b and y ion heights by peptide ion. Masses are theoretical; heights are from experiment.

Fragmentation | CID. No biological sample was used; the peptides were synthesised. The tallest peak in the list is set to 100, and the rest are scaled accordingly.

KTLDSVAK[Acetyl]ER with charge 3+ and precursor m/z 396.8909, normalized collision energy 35
175.119	2	y1
237.637	4	y3 2+
273.150	50	b5 2+
304.162	17	y2
322.684	30	b6 2+
343.234	1	b3
358.203	24	b7 2+
366.206	2	y6 2+
443.256	16	b8 2+
458.261	3	b4
474.267	34	y3
507.777	6	b9 2+
530.785	2	y9 2+
545.304	100	y4
644.373	26	y5
715.398	2	b7

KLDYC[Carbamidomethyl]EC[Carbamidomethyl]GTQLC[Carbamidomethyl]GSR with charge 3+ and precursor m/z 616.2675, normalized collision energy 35
240.105	5	y4 2+
242.186	3	b2
262.151	4	y2
296.647	8	y5 2+
319.172	29	y3
357.213	7	b3
360.677	7	y6 2+
405.179	3	b6 2+
411.200	7	y7 2+
439.711	4	y8 2+
479.203	100	y4
485.194	8	b7 2+
513.705	4	b8 2+
520.277	26	b4
564.228	30	b9 2+
584.248	5	y10 2+
592.287	75	y5
628.258	22	b10 2+
664.263	5	y11 2+
680.307	11	b5
684.800	73	b11 2+
720.346	34	y6
745.795	3	y12 2+
764.815	33	b12 2+
793.326	7	b13 2+
803.308	5	y13 2+
809.350	18	b6
821.393	4	y7
836.842	11	b14 2+
859.850	1	y14 2+
878.415	10	y8
969.380	12	b7
1026.402	5	b8
1038.446	1	y9
1127.450	8	b9
1255.508	4	b10

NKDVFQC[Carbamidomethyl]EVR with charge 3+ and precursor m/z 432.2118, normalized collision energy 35
175.119	7	y1
243.145	6	b2
274.187	12	y2
282.134	14	y4 2+
302.658	19	b5 2+
346.163	44	y5 2+
358.172	17	b3
366.687	71	b6 2+
403.230	29	y3
419.697	42	y6 2+
446.703	12	b7 2+
457.241	35	b4
469.232	2	y7 2+
511.224	8	b8 2+
526.745	14	y8 2+
560.758	3	b9 2+
563.261	100	y4
590.793	8	y9 2+
604.309	32	b5
691.319	22	y5
732.367	7	b6

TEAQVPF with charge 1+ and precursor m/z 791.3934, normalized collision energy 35
263.139	2	y2
302.135	4	b3
362.207	2	y3
430.193	6	b4
529.262	100	b5
561.303	2	y5
626.314	3	b6

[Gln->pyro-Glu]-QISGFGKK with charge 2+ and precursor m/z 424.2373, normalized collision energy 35
147.113	18	y1
225.123	11	b2
240.152	4	y4 2+
268.663	8	y5 2+
275.208	4	y2
312.155	100	b3
332.229	58	y3
351.184	36	b7 2+
369.177	37	b4
479.298	29	y4
516.245	13	b5
536.319	52	y5
573.267	15	b6
623.351	42	y6
701.362	3	b7

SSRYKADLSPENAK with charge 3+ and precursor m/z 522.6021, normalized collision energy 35
218.150	2	y2
279.648	12	y5 2+
311.669	4	b5 2+
323.164	6	y6 2+
331.172	7	b3
332.193	12	y3
347.188	15	b6 2+
379.706	1	y7 2+
404.701	62	b7 2+
437.219	1	y8 2+
461.235	39	y4
472.738	8	y9 2+
494.236	14	b4
504.759	38	b9 2+
536.785	1	y10 2+
553.285	2	b10 2+
558.288	100	y5
618.317	18	y11 2+
622.331	22	b5
645.320	70	y6
674.828	10	b12 2+
693.368	13	b6
696.367	6	y12 2+
710.347	26	b13 2+
739.884	2	y13 2+
758.404	42	y7
808.395	9	b7
873.431	12	y8
921.479	4	b8
944.468	4	y9
1008.511	4	b9

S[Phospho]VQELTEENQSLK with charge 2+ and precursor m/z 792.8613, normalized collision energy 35
260.197	2	y2
267.074	1	b2
347.229	16	y3
395.133	10	b3
475.287	6	y4
524.175	21	b4
589.330	30	y5
637.259	20	b5
659.828	45	y11 2+
718.373	29	y6
738.307	8	b6
847.416	52	y7
867.350	3	b7
948.463	100	y8
996.392	4	b8
1061.547	38	y9
1110.435	3	b9
1190.590	23	y10
1238.494	9	b10
1325.526	3	b11
1438.610	5	b12